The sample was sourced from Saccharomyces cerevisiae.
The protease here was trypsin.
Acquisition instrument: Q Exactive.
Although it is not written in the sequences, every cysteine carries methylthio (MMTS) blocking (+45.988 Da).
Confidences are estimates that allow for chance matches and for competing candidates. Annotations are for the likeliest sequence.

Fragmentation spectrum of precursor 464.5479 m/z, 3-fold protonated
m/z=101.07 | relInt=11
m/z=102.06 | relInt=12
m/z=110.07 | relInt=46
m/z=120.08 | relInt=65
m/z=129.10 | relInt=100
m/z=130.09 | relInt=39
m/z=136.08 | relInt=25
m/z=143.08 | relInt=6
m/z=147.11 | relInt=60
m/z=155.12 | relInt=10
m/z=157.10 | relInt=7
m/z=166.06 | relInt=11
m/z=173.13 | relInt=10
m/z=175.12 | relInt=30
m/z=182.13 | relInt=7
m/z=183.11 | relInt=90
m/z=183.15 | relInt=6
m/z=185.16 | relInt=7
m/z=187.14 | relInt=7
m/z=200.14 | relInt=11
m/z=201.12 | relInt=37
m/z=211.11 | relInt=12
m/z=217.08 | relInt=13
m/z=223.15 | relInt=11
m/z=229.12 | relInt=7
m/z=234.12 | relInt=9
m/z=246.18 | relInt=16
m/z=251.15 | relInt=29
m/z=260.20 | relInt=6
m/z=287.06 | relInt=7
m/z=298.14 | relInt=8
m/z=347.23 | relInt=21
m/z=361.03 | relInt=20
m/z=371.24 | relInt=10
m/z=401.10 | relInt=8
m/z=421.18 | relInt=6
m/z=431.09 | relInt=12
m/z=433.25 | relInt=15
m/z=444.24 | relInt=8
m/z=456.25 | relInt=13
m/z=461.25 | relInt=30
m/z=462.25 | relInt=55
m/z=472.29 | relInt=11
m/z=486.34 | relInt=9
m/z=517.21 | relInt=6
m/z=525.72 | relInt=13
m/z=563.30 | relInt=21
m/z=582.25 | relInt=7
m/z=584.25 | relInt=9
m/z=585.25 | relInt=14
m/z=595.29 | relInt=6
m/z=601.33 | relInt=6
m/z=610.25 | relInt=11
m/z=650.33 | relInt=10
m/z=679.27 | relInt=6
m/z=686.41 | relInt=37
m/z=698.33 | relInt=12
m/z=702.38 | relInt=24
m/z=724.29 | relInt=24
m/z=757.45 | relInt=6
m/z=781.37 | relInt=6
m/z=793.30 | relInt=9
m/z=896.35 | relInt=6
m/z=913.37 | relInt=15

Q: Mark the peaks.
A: 102.06 a1 | 110.07 imm. H | 129.10 y1-H2O | 130.09 y1-NH3 | 147.11 y1 | 201.12 a2 | 211.11 b2-H2O | 229.12 b2 | 246.18 y2 | 347.23 y3 | 401.10 int(HCN) | 444.24 y4-H2O | 461.25 b4-H2O | 462.25 y4 | 517.21 y9-NH3++ | 525.72 y9++ | 563.30 y5 | 582.25 y10++ | 610.25 b5-H2O | 650.33 y6 | 724.29 b6-H2O | 896.35 y8-NH3 | 913.37 y8

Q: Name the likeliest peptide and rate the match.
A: EVLHCNSTDTVK - very high, 99%

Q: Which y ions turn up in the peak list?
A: y1, y2, y3, y4, y5, y6, y8, y9 and y10.

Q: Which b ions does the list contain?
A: b2.

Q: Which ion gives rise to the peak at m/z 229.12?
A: That peak, m/z 229.12, is b2: the first 2 residues (EV), charge 1+.